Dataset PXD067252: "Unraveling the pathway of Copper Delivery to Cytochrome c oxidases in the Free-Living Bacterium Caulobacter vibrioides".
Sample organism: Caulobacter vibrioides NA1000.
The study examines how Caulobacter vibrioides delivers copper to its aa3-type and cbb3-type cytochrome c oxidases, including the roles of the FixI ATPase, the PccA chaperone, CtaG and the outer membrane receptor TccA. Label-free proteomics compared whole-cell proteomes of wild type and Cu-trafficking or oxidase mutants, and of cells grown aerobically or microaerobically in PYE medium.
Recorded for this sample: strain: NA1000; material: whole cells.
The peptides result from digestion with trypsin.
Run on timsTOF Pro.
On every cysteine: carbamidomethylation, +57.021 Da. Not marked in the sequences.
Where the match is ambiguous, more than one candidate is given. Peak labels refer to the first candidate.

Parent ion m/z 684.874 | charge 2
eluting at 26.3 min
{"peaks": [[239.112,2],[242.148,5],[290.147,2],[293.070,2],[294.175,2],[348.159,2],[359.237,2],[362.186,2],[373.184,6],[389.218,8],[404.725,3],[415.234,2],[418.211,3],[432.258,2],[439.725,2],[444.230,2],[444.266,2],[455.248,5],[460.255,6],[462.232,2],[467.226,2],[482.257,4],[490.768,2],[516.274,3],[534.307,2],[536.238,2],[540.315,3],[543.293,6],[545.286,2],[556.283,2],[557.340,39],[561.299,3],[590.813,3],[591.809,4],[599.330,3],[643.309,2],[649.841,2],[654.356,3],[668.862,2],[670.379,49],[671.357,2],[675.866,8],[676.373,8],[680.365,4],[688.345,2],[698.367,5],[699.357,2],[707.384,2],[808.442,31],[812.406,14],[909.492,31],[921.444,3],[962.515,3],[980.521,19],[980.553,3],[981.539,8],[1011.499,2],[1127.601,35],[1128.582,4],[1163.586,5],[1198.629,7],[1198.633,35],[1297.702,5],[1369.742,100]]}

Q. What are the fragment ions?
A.
y3 359.237
y5 557.340
y7 808.442
y7++ 404.725
y8 909.492
y8++ 455.248
y9 980.521
y9++ 490.768
y10 1127.601
y11 1198.633
y12 1297.702
b3 242.148
b4 389.218
b5 460.255
b6 561.299
b7 698.367
b8 812.406
y5-NH3 540.315
y6-NH3 654.356
y9-H2O 962.515
y9-NH3++ 482.257
y11-H2O++ 590.813
b6-H2O 543.293
a5 432.258
p-H2O++ 675.866
internal TH 239.112
p-H2O++ 13C 676.373

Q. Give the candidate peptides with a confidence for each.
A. {"AVAFATHNPTLAR": "confident"}

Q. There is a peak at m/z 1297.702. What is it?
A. m/z 1297.702 = y12; the last 12 residues (VAFATHNPTLAR), charge 1+.

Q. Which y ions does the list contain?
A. y3, y5, y7, y8, y9, y10, y11 and y12.

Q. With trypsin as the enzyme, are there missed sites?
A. None.